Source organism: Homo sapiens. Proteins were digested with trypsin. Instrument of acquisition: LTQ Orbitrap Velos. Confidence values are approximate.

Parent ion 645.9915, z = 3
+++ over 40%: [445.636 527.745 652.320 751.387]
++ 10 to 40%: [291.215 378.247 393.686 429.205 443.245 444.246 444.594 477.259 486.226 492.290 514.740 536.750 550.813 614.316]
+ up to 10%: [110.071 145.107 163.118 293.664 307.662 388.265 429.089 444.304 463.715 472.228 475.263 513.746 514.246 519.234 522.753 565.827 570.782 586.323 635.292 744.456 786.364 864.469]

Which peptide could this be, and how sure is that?
[+144.1021]-FNAHGDANTIVC[+57.0215]NSK[+144.1021]
Estimated probability: 0.99

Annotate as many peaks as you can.
y1 at 291.215, y2 at 378.247, y3 at 492.290, y4 at 652.320, y5 at 751.387, y6 at 864.469, b3 at 477.259, b4 at 614.316, b4 2+ at 307.662, b6 at 786.364, b6 2+ at 393.686, b7 2+ at 429.205, b8 2+ at 486.226, b9 2+ at 536.750, y3-NH3 at 475.263, y4-NH3 at 635.292, b9-H2O 2+ at 527.745, a4 at 586.323, Imm-H at 110.071, cleaved tag at 145.107

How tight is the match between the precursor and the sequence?
From the calculated m/z, 645.9910, an error of +0.7 ppm follows.